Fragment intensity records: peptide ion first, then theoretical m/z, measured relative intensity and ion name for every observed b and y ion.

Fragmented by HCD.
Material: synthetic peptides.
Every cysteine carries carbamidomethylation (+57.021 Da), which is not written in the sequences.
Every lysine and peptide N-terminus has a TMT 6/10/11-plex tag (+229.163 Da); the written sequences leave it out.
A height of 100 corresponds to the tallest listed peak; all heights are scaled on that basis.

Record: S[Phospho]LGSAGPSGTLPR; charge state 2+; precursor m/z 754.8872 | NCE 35
175.119 : 45 y1
272.172 : 100 y2
385.256 : 23 y3
397.169 : 71 b1
486.303 : 13 y4
510.253 : 5 b2
543.325 : 20 y5
567.274 : 21 b3
630.357 : 4 y6
654.306 : 4 b4
725.343 : 6 b5
727.410 : 34 y7
782.365 : 25 b6
784.431 : 70 y8
855.468 : 39 y9
942.500 : 32 y10
999.522 : 84 y11
1112.606 : 64 y12

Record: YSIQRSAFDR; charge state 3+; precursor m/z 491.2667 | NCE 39
175.119 : 100 y1
219.111 : 1 y3 2+
290.146 : 5 y2
376.196 : 3 y6 2+
393.234 : 14 b1
437.214 : 12 y3
439.258 : 12 b5 2+
440.225 : 2 y7 2+
480.266 : 52 b2
482.774 : 7 b6 2+
496.767 : 3 y8 2+
508.251 : 14 y4
518.293 : 13 b7 2+
540.283 : 9 y9 2+
591.827 : 11 b8 2+
593.350 : 22 b3
595.283 : 28 y5
649.341 : 43 b9 2+
721.408 : 6 b4

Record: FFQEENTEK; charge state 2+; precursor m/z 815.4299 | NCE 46
376.276 : 38 y1
377.239 : 100 b1
505.318 : 12 y2
524.307 : 42 b2
606.366 : 10 y3
652.366 : 32 b3
720.409 : 7 y4
781.408 : 18 b4
849.452 : 3 y5
910.451 : 8 b5
978.494 : 2 y6
1106.553 : 1 y7